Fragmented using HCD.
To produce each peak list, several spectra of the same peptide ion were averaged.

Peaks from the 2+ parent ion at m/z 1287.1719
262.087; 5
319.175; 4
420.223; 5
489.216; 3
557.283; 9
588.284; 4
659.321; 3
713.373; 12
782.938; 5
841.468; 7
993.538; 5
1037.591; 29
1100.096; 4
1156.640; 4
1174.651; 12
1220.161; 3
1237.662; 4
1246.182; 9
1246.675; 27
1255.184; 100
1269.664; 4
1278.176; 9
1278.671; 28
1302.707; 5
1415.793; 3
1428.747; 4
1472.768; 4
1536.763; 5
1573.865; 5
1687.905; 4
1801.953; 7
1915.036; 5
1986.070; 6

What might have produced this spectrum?
NM(ox)INVALNNGTLQHPVKGVHTGSR
Match confidence: 0.99
Alternative assignments: none found

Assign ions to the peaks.
y(3) 319.175; y(4) 420.223; y(5) 557.283; y(7) 713.373; y(8) 841.468; y(10) 1037.591; y(11) 1174.651; y(12) 1302.707; y(13) 1415.793; y(15) 1573.865; y(16) 1687.905; y(17) 1801.953; y(18) 1915.036; y(19) 1986.070; y(19)++ 993.538; y(21)++ 1100.096; b(2) 262.087; b(4) 489.216; b(5) 588.284; b(6) 659.321; b(14) 1536.763; b(14)-CH4SO 1472.768; prec-CH4SO++ 1255.184; prec-H2O++ 1278.176; prec-NH3++ 1278.671

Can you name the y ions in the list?
y3, y4, y5, y7, y8, y10, y11, y12, y13, y15, y16, y17, y18, y19 and y21.